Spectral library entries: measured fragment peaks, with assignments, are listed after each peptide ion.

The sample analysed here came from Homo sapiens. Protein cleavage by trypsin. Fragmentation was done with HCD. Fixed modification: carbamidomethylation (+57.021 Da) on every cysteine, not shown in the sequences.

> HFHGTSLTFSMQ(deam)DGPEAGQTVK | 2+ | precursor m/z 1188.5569
110.072|141 immonium H
246.182|63 y2
257.142|119 a2
285.136|468 b2
347.231|194 y3
370.152|136
404.184|744 b3-H2O
422.195|117 b3
475.289|61 y4
496.254|66
532.313|282 y5
562.257|83 b5-H2O
580.266|85 b5
603.351|238 y6
649.290|63 b6-H2O
667.298|80 b6
744.367|70
762.371|118 b7-H2O
780.381|188 b7
829.440|133 y8
863.421|101 b8-H2O
881.430|95 b8
886.465|1000 y9
888.469|76
923.402|94
1001.487|187 y10
1010.491|74 b9-H2O
1015.449|64 b19^2
1015.948|96 b19^2 iso1
1028.497|174 b9
1037.482|156 y20-H2O^2
1046.493|867 y20^2
1047.968|72
1056.959|68 b20-H2O^2
1057.463|185 b20-NH3^2
1065.974|80 b20^2
1098.515|58
1106.491|60 b21-H2O^2
1115.507|124 b21^2
1120.026|124 y21^2
1120.530|229 y21^2 iso1
1130.542|100 y11
1170.535|79
1171.042|211
1179.552|461 p-H2O^2
1206.512|105
1261.581|118 y12
1348.619|202 y13
1375.618|107 b12
1472.662|63
1473.629|78 b13-NH3
1490.645|516 b13
1495.669|90 y14
1496.676|112 y14 iso1
1547.662|68 b14
1596.731|150 y15
1709.834|59 y16
1773.783|68 b16
1774.763|72
1797.838|85
1845.803|74
1954.906|209 y19
2091.960|64 y20
2092.990|125
ID confidence: very high

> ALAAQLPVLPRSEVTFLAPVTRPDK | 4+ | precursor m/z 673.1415
101.071|199 immonium Q
115.087|68 AA-CO internal
120.081|350 immonium F
129.103|64 y1-H2O
143.082|127 AA internal
147.113|76 y1
157.134|812 a2
169.134|120 PV-CO internal
171.113|53
173.129|83 VT-CO internal
185.129|660 b2
197.129|135 PV internal
200.103|210 AQ internal
201.124|88 VT internal
211.144|67 LP internal
214.155|107 QL-CO internal
224.140|50
242.149|71 QL internal
256.166|371 b3
271.140|484 AAQ internal
284.197|89
313.188|71 AQL internal
327.204|71 b4
356.230|53
384.225|118 LAAQ internal
406.735|539 y7^2
442.253|154 y8^2
455.260|100 b5
554.808|51
563.817|125 y10-NH3^2
568.344|60 b6
616.342|115 y5
620.362|139
660.358|100
666.358|80 PVTRPD internal
684.375|95
708.073|230 y19^3
715.407|52 y6
716.902|114
717.400|115
723.346|67
745.768|79 y20^3
773.944|54
812.463|1000 y7
878.499|51
883.501|308 y8
907.000|49 y16^2
907.504|78 y16^2 iso1
961.543|68
963.535|63
979.558|78 y9-NH3
988.553|59
993.477|169
996.584|83 y9
997.573|99
998.053|56
1053.095|50 y19-NH3^2
1061.606|792 y19^2
1064.508|107
1118.150|82 y20^2
1119.138|51
1126.627|103 y10-NH3
1239.713|94
1310.744|116
ID confidence: very high